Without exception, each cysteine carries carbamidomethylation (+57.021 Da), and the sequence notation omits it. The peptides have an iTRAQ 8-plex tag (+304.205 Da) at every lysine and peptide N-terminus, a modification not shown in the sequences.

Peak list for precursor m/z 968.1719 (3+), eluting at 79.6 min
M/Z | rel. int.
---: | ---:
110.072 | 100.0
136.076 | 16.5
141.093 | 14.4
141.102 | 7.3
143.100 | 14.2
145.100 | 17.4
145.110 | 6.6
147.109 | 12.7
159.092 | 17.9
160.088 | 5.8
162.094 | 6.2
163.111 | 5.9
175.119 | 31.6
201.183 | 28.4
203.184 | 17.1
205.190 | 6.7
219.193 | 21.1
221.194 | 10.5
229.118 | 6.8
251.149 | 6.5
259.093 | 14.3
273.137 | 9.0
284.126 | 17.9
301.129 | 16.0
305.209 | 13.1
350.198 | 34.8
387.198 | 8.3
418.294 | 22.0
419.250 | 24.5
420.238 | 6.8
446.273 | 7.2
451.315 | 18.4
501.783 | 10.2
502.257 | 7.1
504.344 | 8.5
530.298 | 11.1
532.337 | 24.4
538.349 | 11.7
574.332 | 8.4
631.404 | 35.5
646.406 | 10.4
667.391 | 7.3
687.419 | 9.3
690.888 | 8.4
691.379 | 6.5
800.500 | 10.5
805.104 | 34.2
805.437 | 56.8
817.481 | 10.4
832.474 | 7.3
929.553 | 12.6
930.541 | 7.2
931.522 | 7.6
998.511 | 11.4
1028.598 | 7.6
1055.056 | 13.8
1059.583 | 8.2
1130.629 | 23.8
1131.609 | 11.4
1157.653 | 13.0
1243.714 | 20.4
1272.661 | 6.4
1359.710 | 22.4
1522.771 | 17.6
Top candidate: NLVWNAGALHYSDEVEIIQGLTR (90%)
Modifications: only the fixed ones | Chemical formula: C123[13C]7H204N35[15N]O39 | Calculated mass: 2901.5292 Da | Mass error: -12.1 ppm | Species: Homo sapiens | Stretches of unproven order: A6-G7, G20-T22
Fragment annotation:
| m/z | ion |
|---|---|
| 110.07 | imm(H) |
| 136.08 | imm(Y) |
| 159.09 | imm(W) |
| 175.12 | y1 |
| 229.12 | int. EV |
| 251.15 | int. LH |
| 273.14 | int. WN-CO |
| 301.13 | int. WN |
| 419.25 | b1 |
| 446.27 | y4 |
| 504.34 | a2 |
| 532.34 | b2 |
| 574.33 | y5 |
| 631.40 | b3 |
| 687.42 | y6 |
| 690.89 | b10 2+ |
| 800.50 | y7 |
| 817.48 | b4 |
| 929.55 | y8 |
| 931.52 | b5 |
| 1028.60 | y9 |
| 1059.58 | b7 |
| 1130.63 | b8 |
| 1157.65 | y10 |
| 1243.71 | b9 |
| 1272.66 | y11 |
| 1359.71 | y12 |
| 1522.77 | y13 |

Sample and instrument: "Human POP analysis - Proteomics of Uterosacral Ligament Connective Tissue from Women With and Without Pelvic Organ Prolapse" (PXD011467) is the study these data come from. Species: Homo sapiens. The study looks for proteins that differ in uterosacral ligament connective tissue between women with pelvic organ prolapse and control women. Tissue from four prolapse patients and four controls was labelled with iTRAQ, and the labelled samples were pooled and analysed together; candidates were checked by western blot. Sample conditions: material: uterosacral ligament connective tissue. Digestion protease: trypsin. Data were collected on Q Exactive.